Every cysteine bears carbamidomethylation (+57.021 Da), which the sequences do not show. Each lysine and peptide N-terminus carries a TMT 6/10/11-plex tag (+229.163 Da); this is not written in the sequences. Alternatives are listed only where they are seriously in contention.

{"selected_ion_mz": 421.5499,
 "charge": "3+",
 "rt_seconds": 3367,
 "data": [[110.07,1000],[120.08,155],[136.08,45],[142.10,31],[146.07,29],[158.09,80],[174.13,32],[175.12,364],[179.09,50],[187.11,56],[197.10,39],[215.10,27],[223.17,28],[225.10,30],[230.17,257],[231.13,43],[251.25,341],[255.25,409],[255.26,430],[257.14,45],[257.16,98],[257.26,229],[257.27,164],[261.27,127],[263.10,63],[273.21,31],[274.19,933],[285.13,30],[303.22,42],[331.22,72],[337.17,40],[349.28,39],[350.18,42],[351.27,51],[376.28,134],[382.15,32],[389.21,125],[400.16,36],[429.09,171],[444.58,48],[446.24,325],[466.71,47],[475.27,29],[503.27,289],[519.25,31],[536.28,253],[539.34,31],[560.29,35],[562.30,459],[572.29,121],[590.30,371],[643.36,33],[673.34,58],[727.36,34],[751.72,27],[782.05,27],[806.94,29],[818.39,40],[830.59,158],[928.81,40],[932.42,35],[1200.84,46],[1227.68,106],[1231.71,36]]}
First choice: TDGSHFDVR (0.99)
Error: +2.0 ppm; Intensity explained: 64%; Cleavages seen: 8 of 8; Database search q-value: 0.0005
Explained peaks:
- imm H, 110.07
- imm F, 120.08
- y1-NH3, 158.09
- y1, 175.12
- int DV-CO, 187.11
- int SH-CO, 197.10
- int DV, 215.10
- int SH, 225.10
- whole tag, 230.17
- int HF-CO, 257.14
- y2-NH3, 257.16
- int FD, 263.10
- y2, 274.19
- int HF, 285.13
- a1, 303.22
- b1, 331.22
- y5^2+, 337.17
- y3, 389.21
- int HFD, 400.16
- b2, 446.24
- y8^2+, 466.71
- a3, 475.27
- b3, 503.27
- y4-NH3, 519.25
- y4, 536.28
- a4, 562.30
- b4-H2O, 572.29
- b4, 590.30
- y5, 673.34
- b5, 727.36
- y8, 932.42

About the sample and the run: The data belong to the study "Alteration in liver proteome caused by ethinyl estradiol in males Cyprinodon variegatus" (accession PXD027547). The origin of the sample is Cyprinodon variegatus. Sample details: run type: fraction series; material: liver; sex: male; TMT mix: 5 ethinyl estradiol 100 ng/L pools and 5 solvent control (DMSO) pools; time: 7 days exposure. Digestion was done with trypsin. The peptides were measured on LTQ Orbitrap Elite.